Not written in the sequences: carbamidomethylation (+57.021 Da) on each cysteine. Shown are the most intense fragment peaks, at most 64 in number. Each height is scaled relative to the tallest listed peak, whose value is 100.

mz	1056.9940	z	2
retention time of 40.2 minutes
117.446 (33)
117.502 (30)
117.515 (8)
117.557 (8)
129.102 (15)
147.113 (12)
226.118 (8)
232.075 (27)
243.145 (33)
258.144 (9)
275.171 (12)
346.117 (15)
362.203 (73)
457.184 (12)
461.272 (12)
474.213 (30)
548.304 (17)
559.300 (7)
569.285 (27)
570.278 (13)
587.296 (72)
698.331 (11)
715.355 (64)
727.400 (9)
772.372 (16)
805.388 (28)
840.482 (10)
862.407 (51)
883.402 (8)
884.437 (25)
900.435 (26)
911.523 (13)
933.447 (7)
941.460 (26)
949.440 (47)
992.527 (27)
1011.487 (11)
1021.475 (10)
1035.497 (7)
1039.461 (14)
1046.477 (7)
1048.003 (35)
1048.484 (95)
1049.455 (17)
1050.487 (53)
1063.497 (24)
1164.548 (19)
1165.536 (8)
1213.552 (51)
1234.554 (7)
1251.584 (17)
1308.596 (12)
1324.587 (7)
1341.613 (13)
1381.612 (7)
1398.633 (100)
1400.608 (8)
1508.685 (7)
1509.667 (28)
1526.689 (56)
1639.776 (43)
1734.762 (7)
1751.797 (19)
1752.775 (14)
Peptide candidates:
- ACNKLQGQYTSGPCSVSQK (prob. 0.99)
Theoretical neutral mass: 2111.9728 Da | Share of listed intensity explained: 82% | Residues the ladder does not order: P13-C14
Interpreted peaks: 129.102 -> y1-H2O; 147.113 -> y1; 232.075 -> b2; 243.145 -> int. NK; 258.144 -> y2-NH3; 275.171 -> y2; 346.117 -> b3; 362.203 -> y3; 457.184 -> b4-NH3; 461.272 -> y4; 474.213 -> b4; 548.304 -> y5; 559.300 -> a5; 569.285 -> b5-H2O; 587.296 -> b5; 698.331 -> b6-NH3; 715.355 -> b6; 772.372 -> b7; 805.388 -> y7; 862.407 -> y8; 883.402 -> b8-NH3; 884.437 -> y16^2; 900.435 -> b8; 941.460 -> y17^2; 949.440 -> y9; 1021.475 -> y18^2; 1035.497 -> a9; 1046.477 -> b9-NH3; 1048.484 -> prec-NH3^2; 1050.487 -> y10; 1063.497 -> b9; 1164.548 -> b10; 1213.552 -> y11; 1234.554 -> b11-NH3; 1251.584 -> b11; 1308.596 -> b12; 1324.587 -> y12-NH3; 1341.613 -> y12; 1381.612 -> y13-NH3; 1398.633 -> y13; 1508.685 -> y14-H2O; 1509.667 -> y14-NH3; 1526.689 -> y14; 1639.776 -> y15; 1734.762 -> b16-NH3; 1751.797 -> b16

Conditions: Proteins were digested with trypsin. Spectra from Orbitrap Exploris 480, fragmentation method HCD.